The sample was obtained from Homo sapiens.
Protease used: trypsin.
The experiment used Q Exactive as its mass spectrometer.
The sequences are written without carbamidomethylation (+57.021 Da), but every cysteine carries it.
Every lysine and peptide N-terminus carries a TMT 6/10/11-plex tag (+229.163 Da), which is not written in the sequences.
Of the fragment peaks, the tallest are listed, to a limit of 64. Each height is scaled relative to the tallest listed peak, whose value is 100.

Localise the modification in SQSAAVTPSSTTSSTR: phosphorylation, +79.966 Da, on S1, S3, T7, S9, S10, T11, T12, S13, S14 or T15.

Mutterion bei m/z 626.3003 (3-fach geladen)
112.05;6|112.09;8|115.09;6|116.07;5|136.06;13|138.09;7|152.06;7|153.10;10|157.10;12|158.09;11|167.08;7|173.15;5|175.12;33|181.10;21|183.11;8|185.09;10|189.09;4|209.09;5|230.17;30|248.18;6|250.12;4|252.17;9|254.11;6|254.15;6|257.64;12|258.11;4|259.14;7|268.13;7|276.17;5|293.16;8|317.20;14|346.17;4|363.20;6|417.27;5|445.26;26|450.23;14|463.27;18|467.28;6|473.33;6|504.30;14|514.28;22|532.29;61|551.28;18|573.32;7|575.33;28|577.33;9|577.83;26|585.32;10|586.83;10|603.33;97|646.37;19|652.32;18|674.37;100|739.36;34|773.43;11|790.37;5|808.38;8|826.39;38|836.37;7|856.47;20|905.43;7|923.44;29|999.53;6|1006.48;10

The site is T7, and the peptide is written SQSAAVT(ph)PSSTTSSTR. Placement on T7 fits y8 at 826.39 and y9 at 923.44; placement on S9 does not. The observation of y7 at 739.36, y8 at 826.39 and y9 at 923.44 is consistent with T7 and inconsistent with S10. b3 at 532.29, b4 at 603.33 and b5 at 674.37: consistent with T7, not with S3.

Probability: 0.99
Peak annotations: {"112.09": "imm. R-NH3", "157.10": "int(PS-CO)", "158.09": "y1-NH3", "167.08": "int(PS-H2O)", "175.12": "y1", "185.09": "int(PS)", "189.09": "int(ST)", "230.17": "cleaved tag", "259.14": "y2-NH3", "276.17": "y2", "317.20": "b1", "346.17": "y3-NH3", "363.20": "y3", "417.27": "a2", "445.26": "b2", "450.23": "y4", "504.30": "a3", "514.28": "b3-H2O", "532.29": "b3", "551.28": "y5", "575.33": "a4", "585.32": "b4-H2O", "603.33": "b4", "646.37": "a5", "652.32": "y6", "674.37": "b5", "739.36": "y7", "773.43": "b6", "808.38": "y8-H2O", "826.39": "y8", "856.47": "b7-H3PO4", "905.43": "y9-H2O", "923.44": "y9", "1006.48": "y10-H3PO4"}